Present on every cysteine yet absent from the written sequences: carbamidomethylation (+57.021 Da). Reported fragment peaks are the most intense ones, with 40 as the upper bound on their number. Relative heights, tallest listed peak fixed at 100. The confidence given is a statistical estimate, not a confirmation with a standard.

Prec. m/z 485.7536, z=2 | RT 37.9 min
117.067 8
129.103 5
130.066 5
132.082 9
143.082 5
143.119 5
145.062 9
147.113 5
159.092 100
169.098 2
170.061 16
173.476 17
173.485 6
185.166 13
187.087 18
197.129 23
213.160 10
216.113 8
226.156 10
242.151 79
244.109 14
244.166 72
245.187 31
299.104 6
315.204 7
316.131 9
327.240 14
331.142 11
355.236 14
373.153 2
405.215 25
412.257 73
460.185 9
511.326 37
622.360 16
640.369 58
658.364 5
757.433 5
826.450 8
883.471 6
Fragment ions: 147.113 (y1), 244.166 (y2), 315.204 (y3), 412.257 (y4), 511.326 (y5), 640.369 (y6), 826.450 (y7), 883.471 (y8), 145.062 (b2), 331.142 (b3), 460.185 (b4), 129.103 (y1-H2O), 226.156 (y2-H2O), 622.360 (y6-H2O), 405.215 (y7-NH3 2+), 117.067 (a2), 169.098 (internal-PA), 197.129 (internal-VP), 216.113 (internal-GW-CO), 244.109 (internal-GW), 316.131 (internal-WE), 373.153 (internal-GWE), 159.092 (imm. W)
Ranking:
#1 SGWEVPAPK (confidence 99%)
Modifications: none; Error: +0.7 ppm; Intensity explained: 67%; Cleavages seen: 8 of 8; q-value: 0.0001; From protein: Aminotransferase (DVU_0891, Q72DN8); Neutral mass: 969.493 Da; Residues the ladder does not order: none

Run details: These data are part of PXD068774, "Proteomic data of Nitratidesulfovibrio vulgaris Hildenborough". The origin of the sample is Nitratidesulfovibrio vulgaris str. Hildenborough. Sample details: strain: Hildenborough DSM 644; material: whole cell pellet; treatment: no sulfamethoxazole; dose: 0 µM; medium: hydrogen, acetate, sulfate; time: day 31, late stationary phase; extract: tryptic digest of crude extract. Cleaved with trypsin. Instrument: Orbitrap Fusion, HCD.